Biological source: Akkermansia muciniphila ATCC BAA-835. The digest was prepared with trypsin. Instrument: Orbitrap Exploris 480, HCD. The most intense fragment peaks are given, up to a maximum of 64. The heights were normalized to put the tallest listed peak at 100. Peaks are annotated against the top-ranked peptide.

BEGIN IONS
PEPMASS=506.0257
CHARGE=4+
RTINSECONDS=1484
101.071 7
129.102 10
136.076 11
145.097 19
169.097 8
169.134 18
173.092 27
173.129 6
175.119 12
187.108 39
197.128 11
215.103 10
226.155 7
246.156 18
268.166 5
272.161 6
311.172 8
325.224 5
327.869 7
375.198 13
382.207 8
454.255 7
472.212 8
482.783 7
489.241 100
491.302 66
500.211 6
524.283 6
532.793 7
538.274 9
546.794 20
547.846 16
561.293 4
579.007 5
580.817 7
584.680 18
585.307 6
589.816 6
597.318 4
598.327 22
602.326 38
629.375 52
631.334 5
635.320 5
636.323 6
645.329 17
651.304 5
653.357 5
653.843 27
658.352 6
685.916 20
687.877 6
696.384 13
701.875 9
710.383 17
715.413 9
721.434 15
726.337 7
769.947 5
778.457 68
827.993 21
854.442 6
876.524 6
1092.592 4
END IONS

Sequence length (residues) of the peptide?
A total of 18 residues.

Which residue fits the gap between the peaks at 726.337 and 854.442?
The gap amounts to 128.105; the matching residue is lysine (K) at residue mass 128.095.

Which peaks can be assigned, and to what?
- y1 +R, 175.119
- y2 +A, 246.156
- y3 +E, 375.198
- y4 +N, 489.241
- y5 +L, 602.326
- y6 +L, 715.413
- b2 +DV, 215.103
- b6, 726.337
- b7 +K, 854.442
- b11 2+, 589.816
- b12 2+ +Q, 653.843
- b13 2+ +L, 710.383
- y4-NH3, 472.212
- y5-NH3, 585.307
- b12-NH3 2+, 645.329
- b13-NH3 2+, 701.875
- a2, 187.108
- internal PAV, 268.166
- Q immonium, 101.071

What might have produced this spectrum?
1. DVPREEKPAVGQLLNEAR (99%)